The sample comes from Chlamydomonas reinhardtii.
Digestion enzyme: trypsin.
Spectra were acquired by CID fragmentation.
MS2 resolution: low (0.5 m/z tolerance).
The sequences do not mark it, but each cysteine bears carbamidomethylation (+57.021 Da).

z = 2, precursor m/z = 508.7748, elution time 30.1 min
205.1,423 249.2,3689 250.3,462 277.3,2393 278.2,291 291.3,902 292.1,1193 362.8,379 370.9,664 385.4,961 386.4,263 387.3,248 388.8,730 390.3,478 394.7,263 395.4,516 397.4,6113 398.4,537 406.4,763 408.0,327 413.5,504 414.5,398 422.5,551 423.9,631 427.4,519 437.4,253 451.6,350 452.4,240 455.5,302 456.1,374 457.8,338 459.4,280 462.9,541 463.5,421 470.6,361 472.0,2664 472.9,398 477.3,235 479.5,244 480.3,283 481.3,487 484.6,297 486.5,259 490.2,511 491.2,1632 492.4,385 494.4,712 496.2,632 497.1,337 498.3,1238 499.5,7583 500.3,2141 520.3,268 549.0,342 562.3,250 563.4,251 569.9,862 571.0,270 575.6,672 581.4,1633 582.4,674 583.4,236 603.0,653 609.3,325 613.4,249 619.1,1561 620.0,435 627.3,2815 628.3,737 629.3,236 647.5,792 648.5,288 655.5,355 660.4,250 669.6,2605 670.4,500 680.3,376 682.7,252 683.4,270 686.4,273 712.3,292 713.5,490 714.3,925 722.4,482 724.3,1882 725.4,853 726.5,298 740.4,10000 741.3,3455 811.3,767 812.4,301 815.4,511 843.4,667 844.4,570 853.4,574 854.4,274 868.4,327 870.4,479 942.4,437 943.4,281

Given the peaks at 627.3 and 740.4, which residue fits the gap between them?
The residue matching the gap of 113.1 is leucine or isoleucine (L/I), residue mass 113.1.

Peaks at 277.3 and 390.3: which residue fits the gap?
For a gap of 113.0, the match is leucine or isoleucine (L/I), with residue mass 113.1.

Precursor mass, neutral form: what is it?
It comes to 1015.535 Da, via (m/z − 1.00728) × 2.

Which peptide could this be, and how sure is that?
YLIDDHLK - probable

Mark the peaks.
| m/z | ion |
|---|---|
| 397.4 | y(3) |
| 627.3 | y(5) |
| 740.4 | y(6) |
| 277.3 | b(2) |
| 390.3 | b(3) |
| 870.4 | b(7) |
| 609.3 | y(5)-H2O |
| 249.2 | a(2) |
| 499.5 | precursor-H2O²⁺ |
| 398.4 | y(3) isotope |
| 628.3 | y(5) isotope |
| 741.3 | y(6) isotope |